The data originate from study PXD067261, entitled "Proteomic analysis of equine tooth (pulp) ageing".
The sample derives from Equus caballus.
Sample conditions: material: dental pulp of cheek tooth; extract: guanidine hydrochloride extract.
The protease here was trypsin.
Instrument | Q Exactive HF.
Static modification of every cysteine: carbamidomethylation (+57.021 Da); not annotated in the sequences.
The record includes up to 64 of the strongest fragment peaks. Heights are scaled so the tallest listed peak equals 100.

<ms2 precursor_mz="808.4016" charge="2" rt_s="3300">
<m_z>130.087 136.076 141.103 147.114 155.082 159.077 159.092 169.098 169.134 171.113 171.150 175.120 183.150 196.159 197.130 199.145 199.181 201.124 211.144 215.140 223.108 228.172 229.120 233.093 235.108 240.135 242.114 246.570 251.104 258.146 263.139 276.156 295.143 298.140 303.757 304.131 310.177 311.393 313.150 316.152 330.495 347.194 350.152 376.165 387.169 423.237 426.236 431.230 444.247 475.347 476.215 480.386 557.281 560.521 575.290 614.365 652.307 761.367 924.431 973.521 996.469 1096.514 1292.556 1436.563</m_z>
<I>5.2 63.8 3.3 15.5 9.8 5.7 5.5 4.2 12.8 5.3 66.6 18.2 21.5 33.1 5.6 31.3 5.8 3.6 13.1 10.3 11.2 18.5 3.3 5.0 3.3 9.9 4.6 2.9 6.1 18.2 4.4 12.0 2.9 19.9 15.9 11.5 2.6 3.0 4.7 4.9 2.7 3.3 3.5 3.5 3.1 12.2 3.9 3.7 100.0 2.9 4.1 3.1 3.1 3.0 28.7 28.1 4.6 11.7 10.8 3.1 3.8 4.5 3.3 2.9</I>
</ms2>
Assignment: VVYSATAYWMPAEK - 99%
PTMs: none; Chemical formula: C76H110N16O21S; Precursor mass error: +8.3 ppm; Matched intensity: 60%; Neutral mass: 1614.789 Da; Stretches of unproven order: Y3-A5, T6-A7
Peak identities:
| m/z | ion |
|---|---|
| 444.247 | y4 |
| 171.150 | a2 |
| 136.076 | imm. Y |
| 199.145 | b2 |
| 575.290 | y5 |
| 298.140 | int. PAE |
| 258.146 | y2-H2O |
| 147.114 | y1 |
| 276.156 | y2 |
| 761.367 | y6 |
| 223.108 | int. YS-CO |
| 924.431 | y7 |
| 251.104 | int. YS |
| 159.077 | int. SA |
| 159.092 | imm. W |
| 130.087 | y1-NH3 |
| 233.093 | int. YS-H2O |
| 1096.514 | y9 |
| 263.139 | int. VY |
| 169.098 | int. PA |
| 426.236 | y4-H2O |
| 431.230 | b4-H2O |
| 350.152 | int. YW |
| 347.194 | y3 |
| 141.103 | int. PA-CO |
| 235.108 | int. AY |
| 557.281 | y5-H2O |